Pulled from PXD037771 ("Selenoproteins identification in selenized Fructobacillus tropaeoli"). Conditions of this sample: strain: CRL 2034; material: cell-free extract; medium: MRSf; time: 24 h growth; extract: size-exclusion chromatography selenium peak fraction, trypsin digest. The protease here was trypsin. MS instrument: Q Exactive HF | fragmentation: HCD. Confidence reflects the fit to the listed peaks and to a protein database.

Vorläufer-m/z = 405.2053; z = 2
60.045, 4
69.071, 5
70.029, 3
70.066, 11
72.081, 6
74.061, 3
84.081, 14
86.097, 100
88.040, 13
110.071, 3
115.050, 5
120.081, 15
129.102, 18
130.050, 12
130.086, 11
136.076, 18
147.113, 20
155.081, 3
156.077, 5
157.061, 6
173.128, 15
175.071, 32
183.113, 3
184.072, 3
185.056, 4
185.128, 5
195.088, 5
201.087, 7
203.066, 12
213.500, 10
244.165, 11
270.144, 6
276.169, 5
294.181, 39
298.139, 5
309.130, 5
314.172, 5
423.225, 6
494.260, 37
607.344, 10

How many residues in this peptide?
7 residues in total.

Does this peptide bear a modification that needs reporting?
No, there is none to report.

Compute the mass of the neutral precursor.
A neutral mass of 808.396 Da follows from (m/z − 1.00728) × 2.

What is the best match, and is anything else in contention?
DSIAEFK
Chance of being right: 99%

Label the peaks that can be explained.
86.097 imm L/I | 294.181 y2 | 494.260 y4 | 175.071 a2 | 147.113 y1 | 129.102 y1-H2O | 120.081 imm F | 84.081 imm K-NH3 | 88.040 a1 | 203.066 b2 | 130.086 y1-NH3 | 607.344 y5 | 201.087 internal-AE | 423.225 y3 | 314.172 internal-IAE | 185.128 internal-IA | 298.139 b3-H2O | 276.169 y2-H2O | 60.045 imm S | 185.056 b2-H2O

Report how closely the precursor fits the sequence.
The error is -0.8 ppm relative to the theoretical m/z of 405.2056.

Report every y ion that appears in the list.
y1, y2, y3, y4 and y5.